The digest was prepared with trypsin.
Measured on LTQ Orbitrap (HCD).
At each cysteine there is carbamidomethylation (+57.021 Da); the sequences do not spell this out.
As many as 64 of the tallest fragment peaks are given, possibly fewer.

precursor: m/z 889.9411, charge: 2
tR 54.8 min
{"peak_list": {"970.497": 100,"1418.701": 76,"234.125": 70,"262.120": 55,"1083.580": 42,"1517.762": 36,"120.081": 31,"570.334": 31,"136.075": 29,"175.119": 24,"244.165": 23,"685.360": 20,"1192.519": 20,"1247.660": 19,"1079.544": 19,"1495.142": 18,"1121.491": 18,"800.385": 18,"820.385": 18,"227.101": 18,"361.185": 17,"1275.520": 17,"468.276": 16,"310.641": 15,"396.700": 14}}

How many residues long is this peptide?
Length: 16 residues.

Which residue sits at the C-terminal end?
R (arginine).

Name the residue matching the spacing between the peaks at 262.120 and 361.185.
Gap 99.065: valine (V), residue mass 99.068.

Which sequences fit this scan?
NFVGDYIGLDDNPALR
Match confidence: very strong, 99%

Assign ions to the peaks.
{"immonium F": 120.081, "immonium Y": 136.075, "y1": 175.119, "a2": 234.125, "b2": 262.120, "b3": 361.185, "y5": 570.334, "y6": 685.360, "y7": 800.385, "y9": 970.497, "y10": 1083.580, "b11-17": 1192.519, "y13": 1418.701, "y14": 1517.762}

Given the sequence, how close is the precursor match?
The theoretical m/z is 889.9390, which gives an error of +2.3 ppm.